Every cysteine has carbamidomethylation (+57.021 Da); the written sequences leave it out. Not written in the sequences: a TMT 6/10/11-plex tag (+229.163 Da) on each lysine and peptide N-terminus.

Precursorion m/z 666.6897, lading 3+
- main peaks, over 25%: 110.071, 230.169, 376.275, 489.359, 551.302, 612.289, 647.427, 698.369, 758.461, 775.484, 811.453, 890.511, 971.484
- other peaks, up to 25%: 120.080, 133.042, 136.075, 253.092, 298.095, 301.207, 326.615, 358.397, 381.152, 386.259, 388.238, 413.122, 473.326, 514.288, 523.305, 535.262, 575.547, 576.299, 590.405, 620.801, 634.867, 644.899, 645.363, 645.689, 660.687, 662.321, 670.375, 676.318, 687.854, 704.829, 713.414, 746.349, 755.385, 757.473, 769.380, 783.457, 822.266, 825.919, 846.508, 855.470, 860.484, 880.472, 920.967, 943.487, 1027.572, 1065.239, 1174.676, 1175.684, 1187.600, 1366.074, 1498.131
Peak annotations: 376.28 is y1, 489.36 is y2, 590.41 is y3, 647.43 is y4, 775.48 is y5, 890.51 is y6, 1027.57 is y7, 514.29 is y7^2+, 1187.60 is y8, 301.21 is b1, 388.24 is b2, 551.30 is b3, 698.37 is b4, 811.45 is b5, 971.48 is b6, 612.29 is b8^2+, 676.32 is b9^2+, 704.83 is b10^2+, 757.47 is y5-18, 758.46 is y5-17, 746.35 is b11-18^2+, 523.31 is a3, 670.38 is a4, 783.46 is a5, 943.49 is a6, 660.69 is prec-18^3+, 253.09 is internal-HD, 298.10 is internal-CH, 381.15 is internal-HDQ, 413.12 is internal-CHD, 110.07 is imm(H), 120.08 is imm(F), 133.04 is imm(C(cam)), 136.08 is imm(Y), 230.17 is whole tag
Assignment: ASYFICHDQGTIK
Estimated probability: 99%
Calculated monoisotopic mass: 1997.0446 Da; Precursor mass error: +1.3 ppm; Intensity explained: 78%; Backbone bonds with an ion: 12 of 12; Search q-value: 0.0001; Neutral mass: 1997.047 Da

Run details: This sample is of Felis catus origin. Sample details: material: kidney cortex. Enzymatic digestion was performed using trypsin. The peptides were measured on Orbitrap Fusion Lumos.